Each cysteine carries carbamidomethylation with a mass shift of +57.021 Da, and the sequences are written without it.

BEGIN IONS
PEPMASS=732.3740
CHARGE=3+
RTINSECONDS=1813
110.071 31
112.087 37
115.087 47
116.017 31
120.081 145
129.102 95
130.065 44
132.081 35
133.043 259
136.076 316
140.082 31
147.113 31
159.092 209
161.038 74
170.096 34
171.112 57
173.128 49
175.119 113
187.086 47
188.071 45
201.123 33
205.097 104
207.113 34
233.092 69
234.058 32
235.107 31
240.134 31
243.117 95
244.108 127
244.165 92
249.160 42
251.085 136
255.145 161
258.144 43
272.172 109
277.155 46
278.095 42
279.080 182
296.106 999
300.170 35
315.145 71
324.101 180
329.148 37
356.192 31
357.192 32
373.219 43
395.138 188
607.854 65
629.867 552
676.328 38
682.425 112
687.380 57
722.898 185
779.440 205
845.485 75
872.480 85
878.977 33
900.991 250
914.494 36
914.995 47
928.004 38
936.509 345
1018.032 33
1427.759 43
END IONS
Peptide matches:
1. CYAGWLADGSLRYPIVTPR	99%
Molecular formula: C100H151N27O27S | Theoretical neutral mass: 2194.0993 Da | Precursor error: +0.4 ppm | Backbone bonds with an ion: 13 of 18 | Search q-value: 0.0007 | Protein match: Aggrecan core protein (ACAN, F7C3C6) | Taxon: Equus caballus | Neutral mass: 2194.100 Da
Ions assigned:
175.119,y_1+
272.172,y_2+
373.219,y_3+
682.425,y_6+
845.485,y_7+
629.867,y_11++
687.380,y_12++
722.898,y_13++
779.440,y_14++
872.480,y_15++
900.991,y_16++
936.509,y_17++
1018.032,y_18++
324.101,b_2+
395.138,b_3+
255.145,y_2-NH3+
356.192,y_3-NH3+
1427.759,y_13-NH3+
928.004,y_17-NH3++
133.043,a_1+
296.106,a_2+
173.128,int(SL-CO)
201.123,int(SL)
207.113,int(YA-CO)
235.107,int(YA)
240.134,int(GSL-H2O)
244.108,int(GW)
258.144,int(GSL)
300.170,int(WL)
315.145,int(AGW)
357.192,int(GWL)
112.087,immonium R-NH3
136.076,immonium Y
159.092,immonium W

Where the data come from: The sample comes from Equus caballus. Sample conditions: material: synovial fluid; extract: ProteoMiner depleted. Enzyme used for proteolysis: trypsin. Tandem mass spectra were obtained on Q Exactive.